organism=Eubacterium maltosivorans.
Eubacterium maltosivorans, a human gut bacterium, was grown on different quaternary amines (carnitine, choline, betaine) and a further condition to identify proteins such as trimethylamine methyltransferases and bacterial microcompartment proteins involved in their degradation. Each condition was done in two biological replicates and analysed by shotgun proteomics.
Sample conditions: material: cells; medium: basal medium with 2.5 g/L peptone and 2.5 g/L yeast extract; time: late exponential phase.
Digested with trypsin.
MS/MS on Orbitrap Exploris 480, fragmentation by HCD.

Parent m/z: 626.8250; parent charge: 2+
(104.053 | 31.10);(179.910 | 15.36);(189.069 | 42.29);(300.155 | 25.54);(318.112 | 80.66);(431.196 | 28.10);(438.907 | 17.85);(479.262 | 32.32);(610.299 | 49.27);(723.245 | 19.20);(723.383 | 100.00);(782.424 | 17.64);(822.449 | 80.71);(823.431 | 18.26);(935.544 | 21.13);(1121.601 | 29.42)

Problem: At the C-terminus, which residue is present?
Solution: Residue: lysine (K).

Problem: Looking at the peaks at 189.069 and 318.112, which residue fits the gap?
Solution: Measured gap 129.043 versus residue mass 129.043: a match to glutamate (E).

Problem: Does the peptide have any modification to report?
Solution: No, there is none to report.

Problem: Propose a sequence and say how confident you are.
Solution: MGELVLMGGAFK (confidence 99%)

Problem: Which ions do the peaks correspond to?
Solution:
723.383,y(7)
822.449,y(8)
318.112,b(3)
610.299,y(6)
189.069,b(2)
479.262,y(5)
104.053,imm. M
1121.601,y(11)
431.196,b(4)
300.155,GEL internal
935.544,y(9)